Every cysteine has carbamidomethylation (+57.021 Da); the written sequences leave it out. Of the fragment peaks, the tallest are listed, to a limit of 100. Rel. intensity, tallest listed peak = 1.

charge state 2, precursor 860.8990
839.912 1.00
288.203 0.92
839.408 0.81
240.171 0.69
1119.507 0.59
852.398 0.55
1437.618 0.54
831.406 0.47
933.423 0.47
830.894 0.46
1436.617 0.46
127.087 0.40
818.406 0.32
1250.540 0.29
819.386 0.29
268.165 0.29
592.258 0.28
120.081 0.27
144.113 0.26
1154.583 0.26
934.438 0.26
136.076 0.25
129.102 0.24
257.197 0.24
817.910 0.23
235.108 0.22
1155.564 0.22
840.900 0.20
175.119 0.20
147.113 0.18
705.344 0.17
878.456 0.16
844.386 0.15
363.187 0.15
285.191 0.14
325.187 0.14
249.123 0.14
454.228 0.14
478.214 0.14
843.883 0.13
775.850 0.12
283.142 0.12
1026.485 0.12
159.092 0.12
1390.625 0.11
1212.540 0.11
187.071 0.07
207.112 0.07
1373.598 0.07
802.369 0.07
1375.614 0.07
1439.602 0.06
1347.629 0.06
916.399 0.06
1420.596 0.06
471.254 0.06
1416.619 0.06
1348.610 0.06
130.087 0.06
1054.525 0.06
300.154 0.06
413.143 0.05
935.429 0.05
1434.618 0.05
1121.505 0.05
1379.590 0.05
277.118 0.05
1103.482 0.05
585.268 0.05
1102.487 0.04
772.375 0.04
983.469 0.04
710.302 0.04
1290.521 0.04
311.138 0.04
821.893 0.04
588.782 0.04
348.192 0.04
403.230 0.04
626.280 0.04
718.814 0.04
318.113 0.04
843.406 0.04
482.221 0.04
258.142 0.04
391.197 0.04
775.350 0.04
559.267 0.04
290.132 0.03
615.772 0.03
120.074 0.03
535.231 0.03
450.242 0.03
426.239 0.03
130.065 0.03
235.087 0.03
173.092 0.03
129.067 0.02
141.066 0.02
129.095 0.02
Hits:
1) [Carbamyl]-KLGEMWNNLNDSEK [medium]
2) K[Carbamyl]LGEMWNNLNDSEK [very low]
These differ only in where the modification sits.
Protein: High mobility group protein B3 (HMGB3, O15347)
Position in protein: 126-139
Organism: Homo sapiens
Marked peaks (top candidate):
- y(1)-18, 129.102
- y(1)-17, 130.087
- a(1), 144.113
- y(1), 147.113
- immonium W, 159.092
- a(2), 257.197
- y(2)-18, 258.142
- b(2)-17, 268.165
- b(2), 285.191
- LGE internal, 300.154
- GEM internal, 318.113
- b(3)-17, 325.187
- y(3), 363.187
- b(4)-17, 454.228
- b(4), 471.254
- y(4), 478.214
- b(5)-17, 585.268
- y(5), 592.258
- y(6), 705.344
- y(12)-17^2+, 710.302
- y(12)^2+, 718.814
- y(13)^2+, 775.350
- y(7), 819.386
- p-17^2+, 852.398
- y(8)-17, 916.399
- y(8), 933.423
- y(9)-17, 1102.487
- y(9)-17 13C, 1103.482
- y(9), 1119.507
- y(10), 1250.540
- y(11), 1379.590
- y(12), 1436.617
- y(12) 13C, 1437.618

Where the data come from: The sample was sourced from Homo sapiens. Sample conditions: strain: LoVo. Digested with trypsin. Fragmentation: HCD.